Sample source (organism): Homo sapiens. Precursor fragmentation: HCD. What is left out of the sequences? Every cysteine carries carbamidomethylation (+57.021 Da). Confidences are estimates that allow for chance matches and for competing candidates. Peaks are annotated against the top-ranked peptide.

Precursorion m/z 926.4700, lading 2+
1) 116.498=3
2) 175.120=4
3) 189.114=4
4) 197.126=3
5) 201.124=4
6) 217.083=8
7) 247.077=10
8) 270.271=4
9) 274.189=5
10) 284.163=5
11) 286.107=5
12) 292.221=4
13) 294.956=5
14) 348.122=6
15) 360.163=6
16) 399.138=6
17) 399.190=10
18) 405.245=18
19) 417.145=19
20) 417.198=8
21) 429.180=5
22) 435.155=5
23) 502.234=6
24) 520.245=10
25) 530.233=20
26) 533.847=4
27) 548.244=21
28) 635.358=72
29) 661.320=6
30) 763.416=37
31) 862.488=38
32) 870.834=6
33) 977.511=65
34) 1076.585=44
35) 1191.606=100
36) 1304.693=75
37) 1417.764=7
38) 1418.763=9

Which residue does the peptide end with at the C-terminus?
The residue is arginine (R).

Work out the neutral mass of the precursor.
(m/z − 1.00728) × 2 = 1850.925 Da.

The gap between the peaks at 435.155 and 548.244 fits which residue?
The peaks are 113.089 apart, matching leucine or isoleucine (L/I) with residue mass 113.084.

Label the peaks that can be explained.
175.120 y1 | 274.189 y2 | 635.358 y5 | 763.416 y6 | 862.488 y7 | 977.511 y8 | 1076.585 y9 | 1191.606 y10 | 1304.693 y11 | 1417.764 y12 | 247.077 b2 | 348.122 b3 | 435.155 b4 | 548.244 b5 | 661.320 b6 | 417.145 b4-H2O | 530.233 b5-H2O | 520.245 a5 | 201.124 internal-SL | 217.083 internal-DT | 417.198 internal-DTSL | 1418.763 y12 isotope

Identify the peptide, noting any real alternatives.
MDTSLIDVDVQPTYVR
Match probability: 99%

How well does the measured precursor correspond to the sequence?
The error is +9.2 ppm relative to the theoretical m/z of 926.4615.

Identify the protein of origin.
Dynein axonemal assembly factor 11 (DNAAF11, Q86X45), residues 327 to 342.

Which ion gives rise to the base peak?
The signal at m/z 1191.606 is annotated y10: the last 10 residues (DVDVQPTYVR), charge 1+.

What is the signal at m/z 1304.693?
m/z 1304.693: y11, the last 11 residues (IDVDVQPTYVR), charge 1+.